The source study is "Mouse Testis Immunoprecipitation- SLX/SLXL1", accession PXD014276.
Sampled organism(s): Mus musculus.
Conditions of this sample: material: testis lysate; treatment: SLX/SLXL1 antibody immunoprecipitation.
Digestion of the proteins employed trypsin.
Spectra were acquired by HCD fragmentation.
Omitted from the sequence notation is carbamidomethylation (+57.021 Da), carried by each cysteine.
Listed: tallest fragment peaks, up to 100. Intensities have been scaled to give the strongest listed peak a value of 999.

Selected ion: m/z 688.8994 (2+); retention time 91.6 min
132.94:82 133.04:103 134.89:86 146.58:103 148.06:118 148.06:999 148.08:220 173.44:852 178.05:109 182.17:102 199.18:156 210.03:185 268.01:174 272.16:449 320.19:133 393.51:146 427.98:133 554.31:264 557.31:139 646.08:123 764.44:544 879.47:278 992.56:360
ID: SALLLDPLHAQAK (prob. 0.90)
Modified residues: none | Formula: C62H105N17O18 | Monoisotopic mass: 1375.7823 Da | Mass error: +1.4 ppm | Explained intensity: 32% | Source protein: Tetratricopeptide repeat protein 16 (Ttc16, Q8C1F5) | Protein positions: 186-198 | Species: Mus musculus | Precursor neutral mass: 1375.784 Da | Order not fixed by the main ion series: S1-L3, P7-L8, H9-K13
Peak annotations: {"y7": 764.44, "b3": 272.16, "y9": 992.56, "y8": 879.47, "y5": 554.31}